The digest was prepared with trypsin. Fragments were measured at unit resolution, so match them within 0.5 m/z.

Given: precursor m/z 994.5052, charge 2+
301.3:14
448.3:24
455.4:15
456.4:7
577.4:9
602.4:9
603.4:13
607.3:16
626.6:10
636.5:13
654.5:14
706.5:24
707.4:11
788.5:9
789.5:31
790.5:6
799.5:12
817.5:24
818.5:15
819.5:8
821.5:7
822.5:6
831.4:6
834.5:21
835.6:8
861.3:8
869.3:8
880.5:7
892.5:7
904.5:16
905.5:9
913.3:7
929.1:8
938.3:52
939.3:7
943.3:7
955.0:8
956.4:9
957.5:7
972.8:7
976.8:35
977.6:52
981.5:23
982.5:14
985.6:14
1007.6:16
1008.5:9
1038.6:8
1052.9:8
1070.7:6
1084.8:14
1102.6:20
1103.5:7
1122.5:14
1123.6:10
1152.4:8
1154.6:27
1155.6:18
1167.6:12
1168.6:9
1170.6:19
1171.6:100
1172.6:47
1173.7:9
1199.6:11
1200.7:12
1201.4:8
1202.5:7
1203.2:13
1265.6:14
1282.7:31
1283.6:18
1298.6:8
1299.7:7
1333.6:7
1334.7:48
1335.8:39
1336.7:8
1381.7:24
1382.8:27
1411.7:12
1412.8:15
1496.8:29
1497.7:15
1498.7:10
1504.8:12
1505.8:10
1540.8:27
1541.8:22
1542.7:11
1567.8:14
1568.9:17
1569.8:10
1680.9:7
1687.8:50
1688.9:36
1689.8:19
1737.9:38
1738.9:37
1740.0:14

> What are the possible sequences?
IHGLADVQFGEMLEFPGK - 0.99

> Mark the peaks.
301.3  y3
448.3  y4
577.4  y5
607.3  b6
706.5  b7
707.4  b7 iso1
817.5  b8-17
818.5  b8-17 iso1
821.5  y7
834.5  b8
835.6  b8 iso1
929.1  y17-18^2+
938.3  y17^2+
981.5  b9
982.5  b9 iso1
985.6  prec-18^2+
1007.6  y9
1008.5  y9 iso1
1038.6  b10
1154.6  y10
1155.6  y10 iso1
1167.6  b11
1168.6  b11 iso1
1265.6  y11-17
1282.7  y11
1283.6  y11 iso1
1298.6  b12
1299.7  b12 iso1
1381.7  y12
1411.7  b13
1496.8  y13
1497.7  y13 iso1
1540.8  b14
1541.8  b14 iso1
1567.8  y14
1568.9  y14 iso1
1680.9  y15
1687.8  b15
1688.9  b15 iso1
1737.9  y16
1738.9  y16 iso1

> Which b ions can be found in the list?
b6, b7, b8, b9, b10, b11, b12, b13, b14 and b15.

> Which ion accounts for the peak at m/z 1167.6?
The peak at m/z 1167.6 belongs to b11, i.e. the first 11 residues (IHGLADVQFGE), charge 1+.

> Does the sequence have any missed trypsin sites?
Missed sites: 0.

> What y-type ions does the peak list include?
y3, y4, y5, y7, y9, y10, y11, y12, y13, y14, y15, y16 and y17.